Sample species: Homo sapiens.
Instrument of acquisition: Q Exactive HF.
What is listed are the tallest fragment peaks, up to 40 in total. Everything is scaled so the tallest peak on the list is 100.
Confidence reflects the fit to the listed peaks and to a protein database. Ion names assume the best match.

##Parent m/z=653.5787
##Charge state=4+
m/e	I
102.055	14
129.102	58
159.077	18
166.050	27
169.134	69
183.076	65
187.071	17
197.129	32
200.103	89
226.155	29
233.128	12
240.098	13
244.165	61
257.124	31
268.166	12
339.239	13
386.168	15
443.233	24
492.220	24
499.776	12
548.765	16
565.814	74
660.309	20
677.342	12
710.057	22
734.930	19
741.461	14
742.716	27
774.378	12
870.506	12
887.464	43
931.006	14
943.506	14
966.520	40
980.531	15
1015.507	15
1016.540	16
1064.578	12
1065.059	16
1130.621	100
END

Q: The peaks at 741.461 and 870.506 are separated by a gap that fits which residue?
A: The match is glutamate (E): gap 129.045, residue mass 129.043.

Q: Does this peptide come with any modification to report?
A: Yes, it has phosphorylation on S11.

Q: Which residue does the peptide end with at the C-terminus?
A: K = lysine.

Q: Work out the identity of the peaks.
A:
* 102.06 = imm(E)
* 129.10 = y1-H2O
* 159.08 = int GE-CO
* 169.13 = int PV-CO
* 183.08 = b2-NH3
* 187.07 = int GE
* 197.13 = int PV
* 200.10 = b2
* 226.16 = y2-H2O
* 240.10 = b3-NH3
* 244.17 = y2
* 257.12 = b3
* 268.17 = int PVA
* 339.24 = y3-H2O
* 386.17 = b4
* 565.81 = y9(2+)
* 677.34 = y17(3+)
* 734.93 = y12(2+)
* 741.46 = y6
* 742.72 = y19(3+)
* 774.38 = int PYEKQQ
* 870.51 = y7
* 931.01 = y16-H3PO4(2+)
* 966.52 = y17-H3PO4(2+)
* 1015.51 = y17(2+)
* 1016.54 = y8-NH3
* 1064.58 = y19-H3PO4(2+)
* 1130.62 = y9

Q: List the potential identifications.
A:
#1 AQGEPVAGHES[Phospho]PKIPYEKQQLPK (99%)

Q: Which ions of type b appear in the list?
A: b2, b3 and b4.

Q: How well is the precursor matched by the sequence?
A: Calculated m/z: 653.5784; error: +0.5 ppm.

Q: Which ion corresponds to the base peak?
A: m/z 1130.621 is labelled y9, which refers to the last 9 residues (PYEKQQLPK), charge 1+.

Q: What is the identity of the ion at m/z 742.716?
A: You are looking at y19(3+) at m/z 742.716, which corresponds to the last 19 residues (PVAGHESPKIPYEKQQLPK), charge 3+.